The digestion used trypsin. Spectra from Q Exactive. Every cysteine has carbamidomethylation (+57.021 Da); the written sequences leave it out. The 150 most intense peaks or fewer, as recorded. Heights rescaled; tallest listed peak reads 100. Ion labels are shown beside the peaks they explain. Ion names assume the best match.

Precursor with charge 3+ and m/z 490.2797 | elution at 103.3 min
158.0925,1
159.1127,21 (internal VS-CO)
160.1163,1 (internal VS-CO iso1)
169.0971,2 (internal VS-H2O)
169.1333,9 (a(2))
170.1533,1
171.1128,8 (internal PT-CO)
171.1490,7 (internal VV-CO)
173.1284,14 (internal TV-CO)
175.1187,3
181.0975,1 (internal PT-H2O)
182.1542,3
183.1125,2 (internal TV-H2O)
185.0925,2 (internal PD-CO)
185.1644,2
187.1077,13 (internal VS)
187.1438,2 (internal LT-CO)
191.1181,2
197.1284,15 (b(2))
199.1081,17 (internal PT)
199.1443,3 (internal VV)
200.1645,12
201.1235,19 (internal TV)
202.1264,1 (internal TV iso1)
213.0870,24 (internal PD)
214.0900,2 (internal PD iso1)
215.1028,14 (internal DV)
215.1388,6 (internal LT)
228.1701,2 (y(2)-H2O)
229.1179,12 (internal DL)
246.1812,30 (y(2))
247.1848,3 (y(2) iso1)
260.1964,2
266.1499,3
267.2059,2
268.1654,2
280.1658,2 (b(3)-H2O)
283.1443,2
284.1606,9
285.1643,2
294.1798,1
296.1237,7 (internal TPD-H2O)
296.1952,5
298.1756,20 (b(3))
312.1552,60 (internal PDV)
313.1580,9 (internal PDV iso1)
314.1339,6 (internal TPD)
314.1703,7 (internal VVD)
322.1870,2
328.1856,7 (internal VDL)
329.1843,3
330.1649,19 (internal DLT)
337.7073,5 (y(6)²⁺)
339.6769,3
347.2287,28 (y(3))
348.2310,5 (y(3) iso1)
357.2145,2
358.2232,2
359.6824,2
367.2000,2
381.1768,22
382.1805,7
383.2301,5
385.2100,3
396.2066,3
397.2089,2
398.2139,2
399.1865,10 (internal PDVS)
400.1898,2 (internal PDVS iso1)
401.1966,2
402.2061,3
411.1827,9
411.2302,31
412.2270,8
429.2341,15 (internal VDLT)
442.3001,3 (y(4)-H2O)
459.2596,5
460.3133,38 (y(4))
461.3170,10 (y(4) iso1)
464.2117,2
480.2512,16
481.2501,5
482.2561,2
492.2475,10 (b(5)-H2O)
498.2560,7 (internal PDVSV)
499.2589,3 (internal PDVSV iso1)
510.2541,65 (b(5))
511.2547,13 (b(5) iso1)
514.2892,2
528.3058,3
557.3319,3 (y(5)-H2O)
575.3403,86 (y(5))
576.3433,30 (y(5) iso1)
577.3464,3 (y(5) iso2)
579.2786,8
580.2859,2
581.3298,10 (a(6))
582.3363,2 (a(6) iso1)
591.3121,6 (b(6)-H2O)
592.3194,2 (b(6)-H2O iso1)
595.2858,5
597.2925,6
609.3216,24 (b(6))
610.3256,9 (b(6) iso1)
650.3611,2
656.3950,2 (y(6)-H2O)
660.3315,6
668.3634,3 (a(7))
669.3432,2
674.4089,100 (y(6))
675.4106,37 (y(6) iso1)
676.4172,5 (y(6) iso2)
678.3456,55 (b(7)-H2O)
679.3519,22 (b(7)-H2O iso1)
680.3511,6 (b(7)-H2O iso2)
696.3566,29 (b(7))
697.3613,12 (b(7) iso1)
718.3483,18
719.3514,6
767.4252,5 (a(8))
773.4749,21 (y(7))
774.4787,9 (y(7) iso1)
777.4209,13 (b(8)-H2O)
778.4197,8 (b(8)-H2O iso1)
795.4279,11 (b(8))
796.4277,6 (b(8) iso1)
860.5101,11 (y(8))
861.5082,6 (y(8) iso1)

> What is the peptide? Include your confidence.
VPTPDVSVVDLTVK (99%)

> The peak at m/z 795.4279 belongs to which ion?
The peak at m/z 795.4279 is b(8): the first 8 residues (VPTPDVSV), charge 1+.